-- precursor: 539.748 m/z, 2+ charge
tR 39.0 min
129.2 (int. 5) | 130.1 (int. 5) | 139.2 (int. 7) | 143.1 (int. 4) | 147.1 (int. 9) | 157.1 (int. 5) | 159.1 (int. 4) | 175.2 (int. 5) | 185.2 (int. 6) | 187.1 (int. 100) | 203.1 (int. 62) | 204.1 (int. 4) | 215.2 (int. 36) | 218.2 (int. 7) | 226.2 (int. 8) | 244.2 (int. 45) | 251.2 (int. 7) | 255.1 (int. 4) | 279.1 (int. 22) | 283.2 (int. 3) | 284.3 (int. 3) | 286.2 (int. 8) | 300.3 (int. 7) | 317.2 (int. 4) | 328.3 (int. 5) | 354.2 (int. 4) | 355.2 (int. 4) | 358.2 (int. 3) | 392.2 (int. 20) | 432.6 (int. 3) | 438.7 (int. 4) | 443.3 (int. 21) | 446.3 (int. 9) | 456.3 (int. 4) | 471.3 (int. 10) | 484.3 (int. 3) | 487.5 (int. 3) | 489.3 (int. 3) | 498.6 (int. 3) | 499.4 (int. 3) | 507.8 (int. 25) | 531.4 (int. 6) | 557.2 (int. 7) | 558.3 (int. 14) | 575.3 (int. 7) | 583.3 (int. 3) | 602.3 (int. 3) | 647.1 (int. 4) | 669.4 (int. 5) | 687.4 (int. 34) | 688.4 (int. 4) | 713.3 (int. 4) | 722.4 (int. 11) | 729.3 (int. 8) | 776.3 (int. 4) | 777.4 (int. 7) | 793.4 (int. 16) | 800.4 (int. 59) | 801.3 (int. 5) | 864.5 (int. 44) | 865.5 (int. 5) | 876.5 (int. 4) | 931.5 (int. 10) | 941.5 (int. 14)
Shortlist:
1. M(+15.99)MLEDAQPK	favoured
2. MM(+15.99)LEDAQPK	outside chance
Peak labels for the first candidate: {"147.1": "y1+", "244.2": "y2+", "443.3": "y4+", "558.3": "y5+", "687.4": "y6+", "800.4": "y7+", "931.5": "y8+", "279.1": "b2+", "392.2": "b3+", "129.2": "y1-H2O+", "226.2": "y2-H2O+", "355.2": "y3-NH3+", "669.4": "y6-H2O+", "251.2": "a2+", "688.4": "y6+ isotope", "801.3": "y7+ isotope"}

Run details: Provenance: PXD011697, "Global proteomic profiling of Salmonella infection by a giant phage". Sample details: organism: Salmonella enterica serovar Typhimurium; material: cells; medium: M9CA medium with glucose. Digestion was done with trypsin. Instrument for these spectra: Orbitrap Fusion Lumos. Fragments were measured at unit resolution, so match them within 0.5 m/z.